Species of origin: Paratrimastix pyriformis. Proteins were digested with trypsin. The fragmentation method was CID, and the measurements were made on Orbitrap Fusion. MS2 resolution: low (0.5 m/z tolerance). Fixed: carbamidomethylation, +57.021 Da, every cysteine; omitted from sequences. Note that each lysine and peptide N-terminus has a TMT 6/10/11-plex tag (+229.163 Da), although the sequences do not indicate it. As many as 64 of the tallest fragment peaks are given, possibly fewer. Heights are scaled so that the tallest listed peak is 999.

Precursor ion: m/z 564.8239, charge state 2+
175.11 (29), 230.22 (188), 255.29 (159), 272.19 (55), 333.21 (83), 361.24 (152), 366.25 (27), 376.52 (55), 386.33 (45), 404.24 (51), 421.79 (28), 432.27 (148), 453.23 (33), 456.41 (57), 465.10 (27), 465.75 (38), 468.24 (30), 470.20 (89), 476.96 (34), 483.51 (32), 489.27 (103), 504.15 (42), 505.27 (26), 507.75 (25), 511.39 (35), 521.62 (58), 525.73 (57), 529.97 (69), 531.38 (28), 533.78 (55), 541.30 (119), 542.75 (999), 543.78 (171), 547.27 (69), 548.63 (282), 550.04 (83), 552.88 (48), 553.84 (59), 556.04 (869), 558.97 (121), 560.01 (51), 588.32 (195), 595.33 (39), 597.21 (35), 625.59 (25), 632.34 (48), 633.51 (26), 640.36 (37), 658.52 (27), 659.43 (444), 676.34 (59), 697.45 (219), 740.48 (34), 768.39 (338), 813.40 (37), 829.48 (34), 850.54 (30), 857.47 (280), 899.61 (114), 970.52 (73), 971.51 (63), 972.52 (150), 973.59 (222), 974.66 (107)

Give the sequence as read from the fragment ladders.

Given a precursor m/z of 564.8239 and a charge of 2+, the neutral mass equals 1127.633 Da.

Reading from the C-terminal end, the y series starts at water plus a proton (19.018):
y1 175.11: +156.09 = R
y2 272.19: +97.08 = P
y4 470.20: +198.01 = possibly P + T, or V + V
y5 541.30: +71.10 = A
y6 640.36: +99.06 = V
y7 697.45: +57.09 = G
y8 768.39: +70.94 = A
The whole peptide (MH+) lies 360.25 above the last y ion, matching M with the terminal +229.16

b fragments, read from the N-terminus, starting with one proton (1.007):
b1 361.24: +360.23 = M with the terminal +229.16
b2 432.27: +71.03 = A
b3 489.27: +57.00 = G
b4 588.32: +99.05 = V
b5 659.43: +71.11 = A
b7 857.47: +198.04 = possibly P + T, or V + V
Delta mass, final b ion to full peptide (MH+ minus water): 253.16 = possibly P + R

Result: MAGVA[198.04 Da]PR, incomplete where a mass is shown.

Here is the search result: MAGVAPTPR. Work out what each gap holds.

PT weighs 198.100, for the gap of 198.04.
Total: 1127.632 Da calculated, 1127.633 Da from the precursor.

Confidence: high
Assignments: 175.11 is y1, 272.19 is y2, 333.21 is a1, 361.24 is b1, 404.24 is a2, 432.27 is b2, 453.23 is y4-17, 470.20 is y4, 489.27 is b3, 541.30 is y5, 556.04 is parent-18^2+, 588.32 is b4, 640.36 is y6, 659.43 is b5, 697.45 is y7, 768.39 is y8, 829.48 is a7, 857.47 is b7